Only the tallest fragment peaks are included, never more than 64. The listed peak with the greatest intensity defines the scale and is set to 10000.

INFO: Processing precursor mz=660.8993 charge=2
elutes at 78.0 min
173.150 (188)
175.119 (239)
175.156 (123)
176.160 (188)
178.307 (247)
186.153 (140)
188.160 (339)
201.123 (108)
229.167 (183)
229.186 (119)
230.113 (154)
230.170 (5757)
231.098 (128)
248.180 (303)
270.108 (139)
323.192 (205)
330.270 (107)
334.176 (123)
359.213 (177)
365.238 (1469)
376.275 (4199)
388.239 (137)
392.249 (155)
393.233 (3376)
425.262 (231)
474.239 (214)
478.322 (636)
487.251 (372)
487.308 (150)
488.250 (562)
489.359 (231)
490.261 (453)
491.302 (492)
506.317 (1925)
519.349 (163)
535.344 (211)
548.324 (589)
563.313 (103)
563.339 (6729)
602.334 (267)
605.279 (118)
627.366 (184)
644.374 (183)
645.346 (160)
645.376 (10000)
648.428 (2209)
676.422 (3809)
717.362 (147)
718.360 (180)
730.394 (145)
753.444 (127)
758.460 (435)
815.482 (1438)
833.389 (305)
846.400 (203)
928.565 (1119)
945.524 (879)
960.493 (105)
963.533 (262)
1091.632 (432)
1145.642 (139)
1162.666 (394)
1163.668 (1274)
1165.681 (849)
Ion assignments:
y1	376.275
y2	491.302
y3	548.324
y4	645.376
y4++	323.192
y5	758.460
y6	815.482
y7	928.565
b1	393.233
b2	506.317
b3	563.339
b4	676.422
b7	945.524
y4-H2O	627.366
a1	365.238
a2	478.322
a3	535.344
a4	648.428
PGD internal	270.108
cleaved tag	230.170
Sequence: (+229.16)-YLGIPGDK(+229.16) - 99%
Mods: a TMT 6/10/11-plex tag on the N-terminus and a TMT 6/10/11-plex tag on K8
Molecular formula: C56[13C]8H103N11[15N]2O16
Bonds covered: 7 of 7
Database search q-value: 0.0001
Protein: Thioredoxin reductase 1, cytoplasmic (Txnrd1, Q9JMH6)
Protein's organism: Mus musculus
Precursor neutral mass: 1319.784 Da
Residues the ladder does not order: none

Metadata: In terms of species, the sample is from Mus musculus. Sample conditions: material: jejunal tissue. The protein sample was treated with trypsin for digestion. Data were collected with HCD fragmentation on Orbitrap Fusion Lumos.